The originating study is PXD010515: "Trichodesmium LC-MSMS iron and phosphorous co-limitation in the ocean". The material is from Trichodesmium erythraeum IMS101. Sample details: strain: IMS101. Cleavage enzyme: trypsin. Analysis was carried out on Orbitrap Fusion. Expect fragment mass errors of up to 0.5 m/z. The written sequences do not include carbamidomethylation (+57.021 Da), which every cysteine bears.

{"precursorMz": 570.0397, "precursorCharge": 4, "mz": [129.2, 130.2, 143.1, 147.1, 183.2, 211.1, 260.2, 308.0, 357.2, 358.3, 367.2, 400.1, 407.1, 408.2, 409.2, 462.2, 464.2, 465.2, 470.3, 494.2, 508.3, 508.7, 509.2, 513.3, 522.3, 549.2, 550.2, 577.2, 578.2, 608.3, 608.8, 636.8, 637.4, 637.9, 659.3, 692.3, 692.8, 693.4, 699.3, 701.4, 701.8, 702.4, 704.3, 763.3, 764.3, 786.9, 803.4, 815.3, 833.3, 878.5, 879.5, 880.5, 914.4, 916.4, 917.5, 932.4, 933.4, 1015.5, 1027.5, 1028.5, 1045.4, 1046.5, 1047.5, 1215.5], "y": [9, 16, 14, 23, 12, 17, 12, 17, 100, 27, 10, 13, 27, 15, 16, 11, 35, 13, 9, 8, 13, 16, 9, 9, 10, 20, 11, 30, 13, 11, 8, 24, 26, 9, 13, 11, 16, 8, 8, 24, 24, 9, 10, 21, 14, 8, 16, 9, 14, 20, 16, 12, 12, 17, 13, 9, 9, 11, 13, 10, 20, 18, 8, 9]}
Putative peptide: M(+15.99)CVGIEGLEGSIHGHDVIPLK
Probability correct: 99%
Mods: oxidation on M1; Chemical formula: C98H161N27O31S2; Monoisotopic mass: 2276.1293 Da; Precursor mass error: +0.2 ppm; Backbone bonds with an ion: 15 of 20; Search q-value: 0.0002; Protein: Transketolase-like (Tery_0721, Q118C1); Protein positions: 260-280; Neutral mass: 2276.130 Da; Residues whose order the peaks leave open: M1-C2, S11-I12, G14-V17
Peak annotations: y1 147.1, y2 260.2, y3 357.2, y4 470.3, y8 878.5, y9 1015.5, y9^2 508.3, y11 1215.5, y11^2 608.3, y12^2 636.8, y13^2 701.8, y15^2 786.9, b2 308.0, b3 407.1, b4 464.2, b5 577.2, b7 763.3, b9-H2O^2 494.2, a5 549.2, y3 M+1 358.3, b4 M+1 465.2, b5 M+1 578.2, b7 M+1 764.3